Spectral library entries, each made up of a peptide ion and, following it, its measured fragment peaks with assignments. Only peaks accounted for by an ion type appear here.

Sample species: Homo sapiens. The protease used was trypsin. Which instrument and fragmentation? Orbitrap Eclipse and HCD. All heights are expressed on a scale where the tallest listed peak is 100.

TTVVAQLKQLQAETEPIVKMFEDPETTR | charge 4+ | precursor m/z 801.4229
175.11,21[a2] 185.09,39[b2-H2O] 203.10,27[b2] 284.16,66[b3-H2O] 299.17,18[VAQ internal] 302.17,19[b3] 603.32,100[y5] 627.31,12[y10++]
718.35,15[y6] 781.91,47[y13++] 782.41,51[y13++ 13C] 847.39,13[y7] 911.15,14[y23+++] 934.83,40[y24+++] 961.48,27[y16++] 967.85,33[y25+++]
969.58,19[b9] 994.46,39[y8] 997.00,34[y17++] 1000.88,18[y26+++] 1082.65,12[b10] 1117.57,13[y19++] 1125.50,67[y9] 1181.60,14[y20++]
1253.58,33[y10] 1562.80,21[y13]
Reliability: almost certain

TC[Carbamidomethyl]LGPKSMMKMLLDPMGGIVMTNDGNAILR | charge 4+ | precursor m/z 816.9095
175.12,30[y1] 262.09,13[b2] 288.20,13[y2] 401.29,11[y3] 456.23,15[PMGGI internal] 472.33,11[y4] 487.26,11[y9++] 586.36,9[y5]
643.39,64[y6] 689.83,12[b12++] 746.39,12[b13++] 758.41,53[y7] 803.89,41[b14++] 852.42,10[b15++] 855.42,15[y8-NH3] 872.46,75[y8]
917.95,10[b16++] 956.47,15[y9-NH3] 973.50,100[y9] 974.96,88[b18++] 1031.51,58[b19++] 1081.04,36[b20++] 1086.52,15[y10-H2O] 1087.53,23[y10-NH3]
1104.54,86[y10] 1186.58,12[y11-NH3] 1203.61,26[y11] 1606.77,17[b14] 1607.78,21[b14 13C]
Reliability: almost certain

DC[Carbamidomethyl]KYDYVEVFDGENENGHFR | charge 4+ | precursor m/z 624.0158
120.08,74[imm(F)] 136.08,32[imm(Y)] 175.12,20[y1] 201.13,30[VE-CO internal] 229.12,19[VE internal] 235.11,16[FD-CO internal] 263.11,20[FD internal] 276.07,11[b2]
320.13,13[FDG internal] 322.19,34[y2] 428.69,8[y7-NH3++] 437.21,10[y7++] 441.19,8[y11+++] 459.25,16[y3] 516.27,32[y4] 521.73,14[y9-NH3++]
530.24,85[y9++] 537.22,7[b8++] 567.23,15[b4] 578.75,13[y10-H2O++] 579.25,23[y10-NH3++] 587.75,84[y10++] 630.32,51[y5] 652.28,24[y11-H2O++]
652.78,31[y11-NH3++] 661.29,100[y11++] 682.26,41[b5] 710.82,29[y12++] 759.36,36[y6] 766.33,15[y13-H2O++] 766.84,16[y13-H2O++ 13C] 775.34,20[y13++]
845.32,92[b6] 873.41,52[y7] 944.39,38[b7] 1059.47,47[y9] 1073.44,44[b8] 1172.49,9[b9] 1174.50,43[y10] 1321.57,18[y11]
Reliability: almost certain

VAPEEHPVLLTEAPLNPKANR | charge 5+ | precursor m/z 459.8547
141.10,6[AP-CO internal] 143.12,23[a2] 169.10,7[AP internal] 171.11,21[b2] 175.12,19[y1] 183.15,18[PL-CO internal] 197.13,8[PV internal] 200.14,5[KA internal]
211.14,14[PL internal] 228.14,5[LN internal] 231.10,7[TE internal] 293.18,11[y5++] 303.85,23[y8+++] 310.21,8[PVL internal] 325.19,19[PLN internal] 341.68,5[y6-NH3++]
350.20,11[y6++] 360.20,10[y3] 406.74,10[y7++] 446.76,5[y8-NH3++] 455.27,100[y8++] 490.78,37[y9++] 493.20,16[PEEH internal] 546.30,7[y10-H2O++]
555.30,11[y10++] 585.35,61[y5] 605.83,10[y11++] 682.36,8[y6-NH3] 689.32,15[PEEHPV internal] 699.39,32[y6] 812.47,10[y7] 909.52,17[y8]
972.51,10[b9]
Reliability: almost certain

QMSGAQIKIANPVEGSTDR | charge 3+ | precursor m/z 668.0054
169.13,13[PV-CO internal] 175.12,17[y1] 197.13,9[PV internal] 232.11,16[a2] 260.11,10[b2] 344.16,8[SGAQ internal] 387.14,10[b4-NH3] 430.71,22[y8++]
458.17,13[b5-NH3] 470.26,8[b9-H2O++] 475.20,7[b5] 505.78,10[b10-H2O++] 535.25,47[y5] 585.25,16[b6-H2O] 586.24,14[b6-NH3] 643.84,12[y12++]
646.28,9[y6-H2O] 662.01,43[precursor-H2O+++] 664.29,100[y6] 698.33,17[b7-H2O] 699.32,23[b7-NH3] 755.40,7[y14-H2O++] 763.36,20[y7] 828.44,7[y16++]
860.42,87[y8] 871.96,36[y17++] 872.46,43[y17++ 13C] 937.48,8[y18++] 940.50,11[b9-NH3] 974.46,25[y9] 1011.54,11[b10-NH3] 1045.50,35[y10]
1125.58,24[b11-NH3] 1158.58,21[y11]
Reliability: almost certain

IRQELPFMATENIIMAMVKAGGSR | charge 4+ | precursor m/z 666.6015
120.08,19[imm(F)] 245.13,16[y2-NH3] 369.22,30[b6++] 447.22,21[y5] 504.26,16[y10++] 508.27,12[b8++] 527.29,32[b4] 560.80,36[y11++]
575.32,25[y6] 617.34,11[y12++] 640.37,83[b5] 674.37,43[y13++] 738.88,22[y14++] 789.40,51[y15++] 815.92,16[y16-H2O++] 824.92,28[y16++]
856.50,12[a7] 876.46,39[y9] 884.49,100[b7] 890.43,14[y17++] 1007.50,59[y10] 1015.53,29[b8] 1086.57,15[b9] 1120.58,46[y11]
Reliability: almost certain